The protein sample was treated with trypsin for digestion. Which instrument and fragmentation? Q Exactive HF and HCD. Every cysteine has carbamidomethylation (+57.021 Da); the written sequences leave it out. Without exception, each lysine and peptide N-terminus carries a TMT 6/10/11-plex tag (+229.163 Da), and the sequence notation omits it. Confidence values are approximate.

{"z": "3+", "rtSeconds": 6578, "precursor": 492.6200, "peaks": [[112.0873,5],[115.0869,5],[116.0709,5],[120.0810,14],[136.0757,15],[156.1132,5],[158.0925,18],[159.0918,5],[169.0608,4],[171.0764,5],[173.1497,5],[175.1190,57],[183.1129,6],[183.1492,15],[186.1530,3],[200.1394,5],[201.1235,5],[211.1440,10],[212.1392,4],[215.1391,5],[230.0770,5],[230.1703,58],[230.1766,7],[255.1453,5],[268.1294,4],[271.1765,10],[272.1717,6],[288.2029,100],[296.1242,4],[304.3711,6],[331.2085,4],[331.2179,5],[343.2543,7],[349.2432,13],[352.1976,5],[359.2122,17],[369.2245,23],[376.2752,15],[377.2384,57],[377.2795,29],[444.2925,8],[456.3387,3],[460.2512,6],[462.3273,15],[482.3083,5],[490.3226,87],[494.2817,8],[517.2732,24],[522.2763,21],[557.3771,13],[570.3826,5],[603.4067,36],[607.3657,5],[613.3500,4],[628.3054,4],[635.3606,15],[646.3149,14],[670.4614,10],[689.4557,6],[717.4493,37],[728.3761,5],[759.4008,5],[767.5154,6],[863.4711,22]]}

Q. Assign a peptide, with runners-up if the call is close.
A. FLINLEGGDIR
Assignment confidence: very high, 99%
Other contenders: nothing close

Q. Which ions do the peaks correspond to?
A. [(175.1190, "y_1"), (288.2029, "y_2"), (460.2512, "y_4"), (517.2732, "y_5"), (646.3149, "y_6"), (759.4008, "y_7"), (377.2384, "b_1"), (490.3226, "b_2"), (603.4067, "b_3"), (717.4493, "b_4"), (158.0925, "y_1-NH3"), (271.1765, "y_2-NH3"), (628.3054, "y_6-H2O"), (349.2432, "a_1"), (462.3273, "a_2"), (689.4557, "a_4"), (230.0770, "internal GGD"), (112.0873, "immonium R-NH3"), (120.0810, "immonium F"), (230.1703, "intact tag")]

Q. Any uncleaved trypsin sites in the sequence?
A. Missed sites: 0.

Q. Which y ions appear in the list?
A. y1, y2, y4, y5, y6 and y7.